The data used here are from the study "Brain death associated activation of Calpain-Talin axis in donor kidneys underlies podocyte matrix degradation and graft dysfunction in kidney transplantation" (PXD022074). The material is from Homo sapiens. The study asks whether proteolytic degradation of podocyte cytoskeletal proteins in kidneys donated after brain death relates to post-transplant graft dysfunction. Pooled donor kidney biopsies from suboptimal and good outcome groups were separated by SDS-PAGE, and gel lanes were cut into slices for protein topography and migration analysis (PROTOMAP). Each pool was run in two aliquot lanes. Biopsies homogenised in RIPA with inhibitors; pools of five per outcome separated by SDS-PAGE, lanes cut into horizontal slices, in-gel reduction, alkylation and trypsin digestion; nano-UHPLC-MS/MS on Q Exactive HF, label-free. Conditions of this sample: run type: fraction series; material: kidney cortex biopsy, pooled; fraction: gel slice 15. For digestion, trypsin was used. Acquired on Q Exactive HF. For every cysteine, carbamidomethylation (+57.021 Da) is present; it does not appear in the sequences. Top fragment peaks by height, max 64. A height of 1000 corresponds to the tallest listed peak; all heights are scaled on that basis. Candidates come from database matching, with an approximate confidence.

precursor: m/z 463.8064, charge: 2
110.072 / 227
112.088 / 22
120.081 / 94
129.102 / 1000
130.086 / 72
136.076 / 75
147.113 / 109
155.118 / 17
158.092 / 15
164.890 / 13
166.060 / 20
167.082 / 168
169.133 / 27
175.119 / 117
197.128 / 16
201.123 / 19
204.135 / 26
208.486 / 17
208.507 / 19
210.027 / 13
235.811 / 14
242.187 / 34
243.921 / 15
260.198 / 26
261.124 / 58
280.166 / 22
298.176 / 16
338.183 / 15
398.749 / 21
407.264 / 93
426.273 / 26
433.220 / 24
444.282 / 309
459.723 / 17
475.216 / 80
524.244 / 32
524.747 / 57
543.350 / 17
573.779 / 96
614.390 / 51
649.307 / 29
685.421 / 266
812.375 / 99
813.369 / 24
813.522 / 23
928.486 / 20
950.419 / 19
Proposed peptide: IKAAVPSIK
Assignment confidence: almost certain, 99%
Could also be: none close
PTMs: none | Monoisotopic mass: 925.5961 Da | Intensity explained: 58% | Backbone bonds with an ion: 7 of 8 | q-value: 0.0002 | Species: Homo sapiens
What each peak is:
147.113  y1
260.198  y2
444.282  y4
543.350  y5
614.390  y6
685.421  y7
813.522  y8
407.264  y8^2
242.187  b2
129.102  y1-H2O
130.086  y1-NH3
426.273  y4-H2O
398.749  y8-NH3^2
280.166  int. PSI-H2O
298.176  int. PSI